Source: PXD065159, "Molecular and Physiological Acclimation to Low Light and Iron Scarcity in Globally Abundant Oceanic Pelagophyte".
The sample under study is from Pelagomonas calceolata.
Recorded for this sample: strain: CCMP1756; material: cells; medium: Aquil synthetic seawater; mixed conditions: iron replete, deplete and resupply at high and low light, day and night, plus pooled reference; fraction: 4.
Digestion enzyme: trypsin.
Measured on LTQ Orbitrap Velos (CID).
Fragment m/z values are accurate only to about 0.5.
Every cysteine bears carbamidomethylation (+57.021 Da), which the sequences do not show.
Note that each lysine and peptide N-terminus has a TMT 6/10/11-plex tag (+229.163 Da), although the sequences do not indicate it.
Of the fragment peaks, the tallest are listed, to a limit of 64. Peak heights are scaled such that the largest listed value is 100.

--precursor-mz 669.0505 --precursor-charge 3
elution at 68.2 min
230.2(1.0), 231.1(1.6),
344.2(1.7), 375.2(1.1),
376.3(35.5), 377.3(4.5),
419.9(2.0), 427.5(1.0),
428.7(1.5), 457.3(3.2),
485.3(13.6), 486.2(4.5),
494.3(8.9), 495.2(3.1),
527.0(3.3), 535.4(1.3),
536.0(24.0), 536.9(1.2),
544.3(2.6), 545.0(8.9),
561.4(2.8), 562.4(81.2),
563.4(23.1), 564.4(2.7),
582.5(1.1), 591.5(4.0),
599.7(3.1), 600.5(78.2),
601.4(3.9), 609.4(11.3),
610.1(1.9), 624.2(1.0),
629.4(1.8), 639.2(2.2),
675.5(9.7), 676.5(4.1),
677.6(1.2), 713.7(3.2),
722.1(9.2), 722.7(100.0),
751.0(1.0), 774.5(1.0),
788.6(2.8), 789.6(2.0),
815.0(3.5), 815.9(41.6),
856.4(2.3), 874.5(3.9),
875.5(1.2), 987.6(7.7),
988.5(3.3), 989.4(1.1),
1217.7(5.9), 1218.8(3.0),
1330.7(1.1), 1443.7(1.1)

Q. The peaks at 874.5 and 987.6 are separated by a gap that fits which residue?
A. The match is leucine or isoleucine (L/I): gap 113.1, residue mass 113.1.

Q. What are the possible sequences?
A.
- VQGDGSTITEILWK	confident, 99%

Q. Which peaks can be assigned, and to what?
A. 376.3 is y1+, 377.3 is y1+ isotope, 457.3 is b2+, 485.3 is b8-H2O++, 494.3 is b8++, 536.0 is b9-H2O++, 545.0 is b9++, 562.4 is y2+, 563.4 is y2+ isotope, 600.5 is b10-H2O++, 609.4 is b10++, 629.4 is b4+, 675.5 is y3+, 676.5 is y3+ isotope, 722.7 is b12++, 788.6 is y4+, 815.9 is b13++, 856.4 is b7-H2O+, 874.5 is b7+, 875.5 is b7+ isotope, 987.6 is b8+, 988.5 is b8+ isotope, 1217.7 is b10+, 1218.8 is b10+ isotope, 1330.7 is b11+